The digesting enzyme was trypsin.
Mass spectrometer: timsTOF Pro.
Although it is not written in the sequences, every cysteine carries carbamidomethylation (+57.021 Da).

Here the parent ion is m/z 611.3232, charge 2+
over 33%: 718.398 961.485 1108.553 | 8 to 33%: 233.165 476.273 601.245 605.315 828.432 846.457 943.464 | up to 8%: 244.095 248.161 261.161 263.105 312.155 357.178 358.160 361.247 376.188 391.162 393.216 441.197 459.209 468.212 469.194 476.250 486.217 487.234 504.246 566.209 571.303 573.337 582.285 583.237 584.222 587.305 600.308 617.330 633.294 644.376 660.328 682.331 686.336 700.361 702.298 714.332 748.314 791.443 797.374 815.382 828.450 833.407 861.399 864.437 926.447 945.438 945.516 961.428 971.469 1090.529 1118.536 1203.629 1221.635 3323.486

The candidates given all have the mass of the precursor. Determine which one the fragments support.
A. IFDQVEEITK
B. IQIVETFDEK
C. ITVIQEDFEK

IFDQVEEITK, option A. Matched b and y ions by option: 10 for A, 1 for B and 2 for C.

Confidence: 99%
Peak annotations: 961.485 is y8, 1108.553 is y9, 718.398 is y6, 846.457 is y7, 233.165 is a2, 376.188 is b3, 1221.635 is precursor, 504.246 is b4, 391.162 is int(FDQ), 361.247 is y3, 261.161 is b2, 358.160 is int(VEE), 486.217 is int(QVEE), 357.178 is int(QVE), 861.399 is b7, 263.105 is int(FD), 476.250 is a4, 248.161 is y2, 244.095 is int(DQ), 828.450 is y7-H2O, 833.407 is a7